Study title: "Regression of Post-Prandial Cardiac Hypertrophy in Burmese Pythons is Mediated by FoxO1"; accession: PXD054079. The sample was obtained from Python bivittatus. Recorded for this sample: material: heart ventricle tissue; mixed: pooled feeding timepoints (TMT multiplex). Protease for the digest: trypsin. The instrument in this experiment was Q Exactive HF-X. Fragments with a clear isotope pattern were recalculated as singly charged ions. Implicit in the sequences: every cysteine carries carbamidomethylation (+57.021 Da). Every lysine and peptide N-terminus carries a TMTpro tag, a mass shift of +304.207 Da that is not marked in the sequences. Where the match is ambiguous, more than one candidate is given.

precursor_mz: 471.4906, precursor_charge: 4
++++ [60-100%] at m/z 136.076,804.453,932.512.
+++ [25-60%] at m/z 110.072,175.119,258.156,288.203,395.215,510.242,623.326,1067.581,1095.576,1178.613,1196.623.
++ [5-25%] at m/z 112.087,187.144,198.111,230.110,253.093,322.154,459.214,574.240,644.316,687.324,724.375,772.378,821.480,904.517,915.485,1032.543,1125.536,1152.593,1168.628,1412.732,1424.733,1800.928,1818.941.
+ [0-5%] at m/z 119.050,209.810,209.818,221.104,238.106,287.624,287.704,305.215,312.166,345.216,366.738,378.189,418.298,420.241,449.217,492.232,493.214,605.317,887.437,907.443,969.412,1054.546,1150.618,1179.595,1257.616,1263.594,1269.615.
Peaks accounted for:
932.512,b5
804.453,b4
136.076,immonium Y
395.215,y3-CH4SO
510.242,y4-CH4SO
1067.581,a6
1095.576,b6
110.072,immonium H
1196.623,b7
1178.613,b7-H2O
623.326,y5-CH4SO
258.156,y2-CH4SO
175.119,y1
1424.733,b9
198.111,y3-CH4SO(2+)
724.375,y6-CH4SO
1168.628,a7
459.214,y3
574.240,y4
904.517,a5
253.093,internal-DH
915.485,b5-NH3
687.324,y5
230.110,y3(2+)
112.087,immonium R-NH3
322.154,y2
305.215,cleaved tag
345.216,b3(2+)
418.298,b1
287.704,b2(2+)
287.624,y4(2+)
1179.595,b7-NH3
887.437,y7-CH4SO
Candidate peptides:
#1 LRDDQYTLDHM[+15.9949]R - 99%
Elemental formula: C73[13C]7H128N22[15N]2O26S
Theoretical neutral mass: 1881.9328 Da
Bond coverage: 11 of 11
Source protein: NudC domain-containing protein 1 (NUDCD1, A0A9F2NAP3)
Taxon: Python bivittatus
Residues whose order the peaks leave open: none